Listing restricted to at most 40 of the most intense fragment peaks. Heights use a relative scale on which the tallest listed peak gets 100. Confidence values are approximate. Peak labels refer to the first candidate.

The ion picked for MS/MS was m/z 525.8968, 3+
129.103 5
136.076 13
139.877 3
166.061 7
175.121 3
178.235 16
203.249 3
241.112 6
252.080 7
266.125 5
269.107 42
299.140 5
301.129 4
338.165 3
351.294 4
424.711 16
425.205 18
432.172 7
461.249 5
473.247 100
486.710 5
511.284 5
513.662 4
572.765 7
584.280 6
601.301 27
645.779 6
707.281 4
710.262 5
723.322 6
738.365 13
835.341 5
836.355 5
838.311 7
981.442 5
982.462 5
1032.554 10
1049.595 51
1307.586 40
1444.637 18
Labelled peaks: 175.121 = y1 +R | 473.247 = y4 +PNS | 601.301 = y5 +Q | 738.365 = y6 +H | 981.442 = y8 +DQ | 572.765 = y9++ +Y | 1307.586 = y10 +Y | 1444.637 = y11 +H | 269.107 = b2 +MH | 432.172 = b3 +Y | 710.262 = b5 +YD | 838.311 = b6 +Q | 584.280 = y5-NH3 | 424.711 = y7-H2O++ | 425.205 = y7-NH3++ | 645.779 = y10-NH3++ | 241.112 = a2 | 266.125 = int QH | 301.129 = int HY | 136.076 = immonium Y
Top candidate: MHYYDQHQPNSR (prob. 99%)
Modifications: none; Chemical formula: C67H94N22O21S; Bond coverage: 9 of 11; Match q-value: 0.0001; Protein: Uncharacterized protein LOC113503217 isoform X2 (LOC113503217, A0A7E5WJN7); Position in protein: 1152-1163; Protein's organism: Trichoplusia ni; Observed mass: 1574.669 Da; Order taken from the database: P9-S11

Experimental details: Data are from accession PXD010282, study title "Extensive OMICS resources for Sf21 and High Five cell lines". Species in the dataset: Spodoptera frugiperda and Trichoplusia ni. Conditions of this sample: strain: High Five; material: cells; extract: tryptic peptides, high pH reversed-phase prefractionated; method: MaxQuant Andromeda peak list, HCD FTMS. Cleavage enzyme: trypsin. The peak lists were processed by MaxQuant, which moves fragments of known charge to their 1+ m/z.